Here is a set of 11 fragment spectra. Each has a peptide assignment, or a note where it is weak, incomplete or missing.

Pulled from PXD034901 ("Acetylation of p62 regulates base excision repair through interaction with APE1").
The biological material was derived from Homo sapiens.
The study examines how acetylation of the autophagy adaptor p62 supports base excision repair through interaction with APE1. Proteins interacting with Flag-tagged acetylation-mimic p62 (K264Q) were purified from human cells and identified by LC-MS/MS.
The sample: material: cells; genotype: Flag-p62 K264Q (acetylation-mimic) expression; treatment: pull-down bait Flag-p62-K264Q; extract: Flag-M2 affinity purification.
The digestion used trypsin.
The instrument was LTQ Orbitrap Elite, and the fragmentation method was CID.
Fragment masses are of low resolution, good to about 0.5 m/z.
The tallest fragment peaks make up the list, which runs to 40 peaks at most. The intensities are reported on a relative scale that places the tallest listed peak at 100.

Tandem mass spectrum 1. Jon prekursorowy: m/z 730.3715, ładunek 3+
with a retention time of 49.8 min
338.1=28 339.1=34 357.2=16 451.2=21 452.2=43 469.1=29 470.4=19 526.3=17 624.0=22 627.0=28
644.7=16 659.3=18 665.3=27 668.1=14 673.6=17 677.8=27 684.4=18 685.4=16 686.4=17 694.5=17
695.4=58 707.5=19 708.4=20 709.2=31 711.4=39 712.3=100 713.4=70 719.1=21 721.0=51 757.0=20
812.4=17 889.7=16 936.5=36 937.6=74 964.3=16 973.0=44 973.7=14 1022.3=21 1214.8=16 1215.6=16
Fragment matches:
357.2 → y3-NH3
624.0 → b11-H2O++
659.3 → b6-H2O
665.3 → y5
708.4 → y11++
757.0 → y12++
812.4 → y6
937.6 → y15++
973.0 → y16++
1022.3 → b17++
Best hit: LMAPYTPFLTELM(+15.99)YQNLK [fairly high]
Modifications: oxidation on M13

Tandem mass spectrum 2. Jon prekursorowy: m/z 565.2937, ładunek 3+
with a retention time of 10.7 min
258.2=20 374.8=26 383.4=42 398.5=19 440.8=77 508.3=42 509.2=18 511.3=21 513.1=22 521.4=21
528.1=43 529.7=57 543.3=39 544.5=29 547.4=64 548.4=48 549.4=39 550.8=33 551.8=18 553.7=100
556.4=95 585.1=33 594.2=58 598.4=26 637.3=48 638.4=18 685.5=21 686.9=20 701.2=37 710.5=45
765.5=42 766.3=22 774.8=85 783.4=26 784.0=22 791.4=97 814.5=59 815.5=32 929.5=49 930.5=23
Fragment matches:
508.3 → y4
509.2 → y4 iso1
529.7 → y9++ or b9++
594.2 → b10++
686.9 → b12++
765.5 → b6
766.3 → b6 iso1
929.5 → y8
930.5 → y8 iso1
Best hit: M(+15.99)EFLVEPVPKEGFR [low] / C(+57.02)RLIRGWDDLFNK selected as M+1 [very low]

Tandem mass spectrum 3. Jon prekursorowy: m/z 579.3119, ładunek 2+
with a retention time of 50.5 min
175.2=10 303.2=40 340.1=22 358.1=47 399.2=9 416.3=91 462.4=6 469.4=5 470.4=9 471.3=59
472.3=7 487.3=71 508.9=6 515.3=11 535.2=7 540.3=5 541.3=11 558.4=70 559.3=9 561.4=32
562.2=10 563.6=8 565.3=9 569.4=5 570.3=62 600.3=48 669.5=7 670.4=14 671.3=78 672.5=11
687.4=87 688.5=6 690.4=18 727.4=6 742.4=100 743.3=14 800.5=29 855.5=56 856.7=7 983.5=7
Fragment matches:
175.2 → y1
399.2 → y3-NH3
416.3 → y3
469.4 → y4-H2O
470.4 → y4-NH3
487.3 → y4
540.3 → b5-H2O
541.3 → b5-NH3
558.4 → b5
559.3 → b5 iso1
570.3 → precursor-H2O++
600.3 → y5
671.3 → b6
672.5 → b6 iso1
742.4 → b7
743.3 → b7 iso1
983.5 → b9
Best hit: VEAEELAQLR [medium] / VEEAELAQLR [very low]

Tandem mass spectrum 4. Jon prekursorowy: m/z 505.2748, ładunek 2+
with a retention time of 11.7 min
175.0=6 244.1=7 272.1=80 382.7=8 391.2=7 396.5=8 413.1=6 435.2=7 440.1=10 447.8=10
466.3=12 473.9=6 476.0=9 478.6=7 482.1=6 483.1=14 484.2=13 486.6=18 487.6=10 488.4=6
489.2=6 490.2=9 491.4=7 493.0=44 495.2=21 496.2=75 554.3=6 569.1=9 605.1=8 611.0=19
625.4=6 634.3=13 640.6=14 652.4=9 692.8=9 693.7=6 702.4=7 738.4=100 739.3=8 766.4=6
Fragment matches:
175.0 → y1
272.1 → y2
413.1 → y7++
435.2 → b4
488.4 → y4
496.2 → precursor-H2O++
738.4 → b7
739.3 → b7 iso1
Best hit: LAHISTDPR [low]

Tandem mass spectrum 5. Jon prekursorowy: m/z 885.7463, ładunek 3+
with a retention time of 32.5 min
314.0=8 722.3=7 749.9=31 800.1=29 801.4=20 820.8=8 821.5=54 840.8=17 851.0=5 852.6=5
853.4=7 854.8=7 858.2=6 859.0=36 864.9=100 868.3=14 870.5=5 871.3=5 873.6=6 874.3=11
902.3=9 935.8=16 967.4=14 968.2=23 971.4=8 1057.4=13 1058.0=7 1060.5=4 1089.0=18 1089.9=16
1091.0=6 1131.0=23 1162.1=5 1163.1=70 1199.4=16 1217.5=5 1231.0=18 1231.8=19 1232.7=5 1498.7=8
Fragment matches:
314.0 → b3-H2O
722.3 → b6
821.5 → y21+++
967.4 → y17++
1057.4 → b19-H2O++ or b19-NH3++
1060.5 → y18++
1089.0 → y19++
1231.0 → y21++
Best hit: HGHFGWPGWEM(+15.99)GPPGNWSPRPPR [low]

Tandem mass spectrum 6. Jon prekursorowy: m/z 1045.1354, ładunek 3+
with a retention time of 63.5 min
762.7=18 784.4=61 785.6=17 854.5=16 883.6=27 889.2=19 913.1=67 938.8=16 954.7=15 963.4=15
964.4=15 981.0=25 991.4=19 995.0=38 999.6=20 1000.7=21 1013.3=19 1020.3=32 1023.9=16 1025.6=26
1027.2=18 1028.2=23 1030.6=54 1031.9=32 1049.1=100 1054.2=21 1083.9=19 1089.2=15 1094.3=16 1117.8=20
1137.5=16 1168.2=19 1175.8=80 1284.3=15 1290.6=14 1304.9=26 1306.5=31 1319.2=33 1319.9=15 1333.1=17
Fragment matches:
784.4 → y6
883.6 → y7
954.7 → y8
1175.8 → b21++
1304.9 → b11
Best hit: M(+15.99)DLIDLEDETIDAEVM(+15.99)NSLAVTMDDFR [low]

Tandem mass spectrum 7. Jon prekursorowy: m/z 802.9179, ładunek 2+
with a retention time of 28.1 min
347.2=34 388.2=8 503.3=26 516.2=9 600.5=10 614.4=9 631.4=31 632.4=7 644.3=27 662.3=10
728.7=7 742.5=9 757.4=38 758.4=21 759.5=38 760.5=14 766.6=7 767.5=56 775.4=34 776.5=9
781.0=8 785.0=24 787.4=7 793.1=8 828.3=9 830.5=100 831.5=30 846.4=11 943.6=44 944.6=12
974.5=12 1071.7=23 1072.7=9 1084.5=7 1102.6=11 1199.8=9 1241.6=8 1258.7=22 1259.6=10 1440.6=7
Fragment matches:
644.3 → b6-NH3
742.5 → y6
846.4 → b8-NH3
Best hit: FQEAKGDSPQEKLK [fairly high]
Modifications: none

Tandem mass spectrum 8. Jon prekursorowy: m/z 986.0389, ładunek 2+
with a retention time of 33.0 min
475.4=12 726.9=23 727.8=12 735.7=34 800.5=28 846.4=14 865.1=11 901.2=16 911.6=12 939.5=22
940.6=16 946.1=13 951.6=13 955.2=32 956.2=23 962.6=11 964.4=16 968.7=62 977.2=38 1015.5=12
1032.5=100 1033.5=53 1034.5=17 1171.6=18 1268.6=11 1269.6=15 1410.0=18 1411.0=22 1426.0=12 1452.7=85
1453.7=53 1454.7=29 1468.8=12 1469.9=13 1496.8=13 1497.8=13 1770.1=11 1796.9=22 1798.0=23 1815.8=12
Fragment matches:
475.4 → y3
735.7 → y13++
901.2 → y16++
911.6 → a9
939.5 → b9
940.6 → b9 iso1
977.2 → precursor-H2O++
1015.5 → y9-NH3
1032.5 → y9
1033.5 → y9 iso1
1171.6 → y10-NH3
1426.0 → b14
1452.7 → y13-NH3
1453.7 → y13-NH3 iso1
1468.8 → a15
1469.9 → y13
1496.8 → b15
1497.8 → b15 iso1
1796.9 → b17
1798.0 → b17 iso1
Best hit: VAALFPALRPGGFQAHYR [fairly high]
Modifications: none

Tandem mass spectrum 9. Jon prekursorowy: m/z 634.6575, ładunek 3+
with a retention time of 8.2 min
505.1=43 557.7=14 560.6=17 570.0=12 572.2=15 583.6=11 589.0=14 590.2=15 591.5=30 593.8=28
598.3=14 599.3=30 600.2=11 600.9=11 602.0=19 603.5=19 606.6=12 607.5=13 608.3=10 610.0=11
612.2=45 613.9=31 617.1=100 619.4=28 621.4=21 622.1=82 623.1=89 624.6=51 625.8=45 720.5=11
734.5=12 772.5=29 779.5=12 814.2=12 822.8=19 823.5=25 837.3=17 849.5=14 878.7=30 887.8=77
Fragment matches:
572.2 → y6
734.5 → b13++
772.5 → y8
779.5 → y15++
878.7 → b17++
887.8 → y17++
Best hit: KESAVKQETESLHGSSGK [fairly high]
Modifications: none

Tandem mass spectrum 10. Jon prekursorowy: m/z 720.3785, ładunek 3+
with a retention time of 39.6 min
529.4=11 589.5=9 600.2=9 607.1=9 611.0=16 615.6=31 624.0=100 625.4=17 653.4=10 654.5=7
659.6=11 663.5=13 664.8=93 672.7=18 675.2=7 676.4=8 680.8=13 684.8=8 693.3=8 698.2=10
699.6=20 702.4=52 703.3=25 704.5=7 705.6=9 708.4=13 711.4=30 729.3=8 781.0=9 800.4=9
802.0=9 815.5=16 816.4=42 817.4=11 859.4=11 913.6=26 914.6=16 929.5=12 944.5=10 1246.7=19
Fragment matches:
607.1 → b12-H2O++
615.6 → b12++ or y11-NH3++
624.0 → y11++
653.4 → b7
663.5 → b13-H2O++
672.7 → b13++
680.8 → y12++
711.4 → y6-H2O
729.3 → y6
800.4 → b8
816.4 → y7
817.4 → y7 iso1
913.6 → b9
914.6 → b9 iso1
929.5 → y8
1246.7 → y11
Best hit: GKSPGIIFIPGYLSYM(+15.99)NGTK [fairly high]
Modifications: oxidation on M16

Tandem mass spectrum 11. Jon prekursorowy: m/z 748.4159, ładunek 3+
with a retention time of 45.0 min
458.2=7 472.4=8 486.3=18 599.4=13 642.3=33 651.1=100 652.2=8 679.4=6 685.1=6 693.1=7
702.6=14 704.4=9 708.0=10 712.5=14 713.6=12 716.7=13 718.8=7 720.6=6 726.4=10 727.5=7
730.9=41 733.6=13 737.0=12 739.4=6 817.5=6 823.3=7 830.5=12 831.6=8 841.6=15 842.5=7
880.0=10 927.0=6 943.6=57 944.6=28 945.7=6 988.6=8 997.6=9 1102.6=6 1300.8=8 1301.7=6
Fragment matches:
472.4 → b8++
486.3 → y4
599.4 → y5
651.1 → y11++
712.5 → y6
823.3 → b14++
830.5 → b7
831.6 → b7 iso1
841.6 → y7
842.5 → y7 iso1
880.0 → b15++
943.6 → b8
944.6 → b8 iso1
988.6 → y8
1102.6 → y9
1300.8 → y11
1301.7 → y11 iso1
Best hit: LPTKNEFIPTNFEILPLEK [fairly high]
Modifications: none